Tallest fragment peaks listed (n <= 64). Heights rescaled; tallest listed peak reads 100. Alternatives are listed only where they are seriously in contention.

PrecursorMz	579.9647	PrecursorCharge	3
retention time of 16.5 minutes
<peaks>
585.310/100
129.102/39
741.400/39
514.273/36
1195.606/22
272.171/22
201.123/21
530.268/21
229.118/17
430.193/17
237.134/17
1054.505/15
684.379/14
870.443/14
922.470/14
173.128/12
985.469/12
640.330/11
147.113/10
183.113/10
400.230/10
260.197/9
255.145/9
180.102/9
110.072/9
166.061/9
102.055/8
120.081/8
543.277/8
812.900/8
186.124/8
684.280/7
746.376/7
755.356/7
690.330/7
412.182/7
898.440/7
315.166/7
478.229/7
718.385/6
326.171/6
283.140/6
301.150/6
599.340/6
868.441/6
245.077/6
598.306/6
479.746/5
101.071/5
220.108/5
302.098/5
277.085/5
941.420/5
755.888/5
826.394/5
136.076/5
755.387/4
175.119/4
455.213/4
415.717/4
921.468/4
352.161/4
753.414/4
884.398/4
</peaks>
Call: IDGKEPLDEGVANQPR, probability 99%
Modified residues: none
Formula: C73H120N22O27
Error: +1.7 ppm
Intensity explained: 63%
Backbone bonds with an ion: 13 of 15
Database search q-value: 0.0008
Residues whose order the peaks leave open: G3-E5
Fragment annotation: 101.071: Imm-Q, 102.055: Imm-E, 175.119: y1, 186.124: int GK, 201.123: a2, 229.118: b2, 245.077: int DE, 255.145: y2-NH3, 272.171: y2, 301.150: int DGK, 302.098: int DEG, 315.166: int GKE, 326.171: int PLD, 400.230: y3, 430.193: int DGKE, 455.213: int EPLD, 514.273: y4, 543.277: b5, 585.310: y5, 598.306: y11++, 640.330: b6, 684.379: y6, 741.400: y7, 746.376: y14-H2O++, 753.414: b7, 755.387: y14++, 755.888: y14++ isotope, 812.900: y15++, 868.441: b8, 870.443: y8, 985.469: y9, 1054.505: b10, 1195.606: y11

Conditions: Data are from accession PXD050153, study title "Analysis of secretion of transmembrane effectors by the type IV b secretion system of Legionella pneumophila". This one is from Legionella pneumophila. Digestion enzyme: trypsin. Mass spectrometer Q Exactive, fragmentation HCD.